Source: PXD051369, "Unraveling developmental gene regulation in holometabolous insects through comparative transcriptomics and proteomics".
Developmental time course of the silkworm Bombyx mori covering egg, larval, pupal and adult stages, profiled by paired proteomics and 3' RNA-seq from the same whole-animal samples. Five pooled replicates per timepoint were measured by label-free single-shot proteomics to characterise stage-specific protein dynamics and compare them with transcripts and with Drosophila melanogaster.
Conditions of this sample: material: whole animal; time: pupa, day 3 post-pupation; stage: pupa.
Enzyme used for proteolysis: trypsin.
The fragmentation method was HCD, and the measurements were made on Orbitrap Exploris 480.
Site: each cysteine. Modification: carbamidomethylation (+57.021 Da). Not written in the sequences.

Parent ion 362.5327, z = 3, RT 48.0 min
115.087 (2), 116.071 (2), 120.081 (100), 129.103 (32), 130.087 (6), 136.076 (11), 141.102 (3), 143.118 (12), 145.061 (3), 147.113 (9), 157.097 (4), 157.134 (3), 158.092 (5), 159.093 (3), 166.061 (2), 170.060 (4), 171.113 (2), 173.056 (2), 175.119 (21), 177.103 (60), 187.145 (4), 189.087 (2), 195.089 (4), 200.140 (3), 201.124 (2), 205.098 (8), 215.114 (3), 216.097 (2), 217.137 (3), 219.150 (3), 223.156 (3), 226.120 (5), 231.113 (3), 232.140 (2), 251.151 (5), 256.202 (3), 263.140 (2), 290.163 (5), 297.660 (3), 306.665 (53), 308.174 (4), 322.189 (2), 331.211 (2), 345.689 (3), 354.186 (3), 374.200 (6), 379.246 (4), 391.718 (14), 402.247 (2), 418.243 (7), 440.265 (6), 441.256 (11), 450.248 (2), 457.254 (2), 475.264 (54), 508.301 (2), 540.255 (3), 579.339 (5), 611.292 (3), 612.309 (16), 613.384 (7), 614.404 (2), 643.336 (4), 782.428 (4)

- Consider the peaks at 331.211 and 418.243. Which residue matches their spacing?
  The interval measures 87.032 and matches serine (S), residue mass 87.032.

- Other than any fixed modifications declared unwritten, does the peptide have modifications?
  The answer is no.

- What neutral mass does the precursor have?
  The neutral mass is 1084.576 Da, from (m/z − 1.00728) × 3.

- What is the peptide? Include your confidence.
  1) GFVGLHGSVGR (confidence 0.99)

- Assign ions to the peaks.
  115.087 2 ?
116.071 2 ?
120.081 100 imm(F)
129.103 32 internal VG-CO
130.087 6 ?
136.076 11 ?
141.102 3 ?
143.118 12 internal GL-CO
145.061 3 internal GS
147.113 9 ?
157.097 4 internal VG
157.134 3 ?
158.092 5 y1-NH3
159.093 3 ?
166.061 2 ?
170.060 4 ?
171.113 2 internal GL
173.056 2 ?
175.119 21 y1
177.103 60 a2
187.145 4 ?
189.087 2 ?
195.089 4 internal HG
200.140 3 ?
201.124 2 ?
205.098 8 b2
215.114 3 y2-NH3
216.097 2 ?
217.137 3 ?
219.150 3 ?
223.156 3 internal LH-CO
226.120 5 ?
231.113 3 ?
232.140 2 y2
251.151 5 internal LH
256.202 3 ?
263.140 2 ?
290.163 5 ?
297.660 3 y6-H2O++
306.665 53 y6++
308.174 4 internal GLH
322.189 2 ?
331.211 2 y3
345.689 3 ?
354.186 3 ?
374.200 6 ?
379.246 4 ?
391.718 14 y8++
402.247 2 ?
418.243 7 y4
440.265 6 ?
441.256 11 y9++
450.248 2 ?
457.254 2 y5-H2O
475.264 54 y5
508.301 2 ?
540.255 3 ?
579.339 5 ?
611.292 3 ?
612.309 16 ?
613.384 7 ?
614.404 2 ?
643.336 4 ?
782.428 4 y8

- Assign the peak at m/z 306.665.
  What appears at m/z 306.665 is y6++, namely the last 6 residues (HGSVGR), charge 2+.

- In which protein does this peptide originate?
  Collagen IV NC1 domain-containing protein (A0A8R2LTC3), residues 1504 to 1514.

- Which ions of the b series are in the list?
  b2.

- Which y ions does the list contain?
  y1, y2, y3, y4, y5, y6, y8 and y9.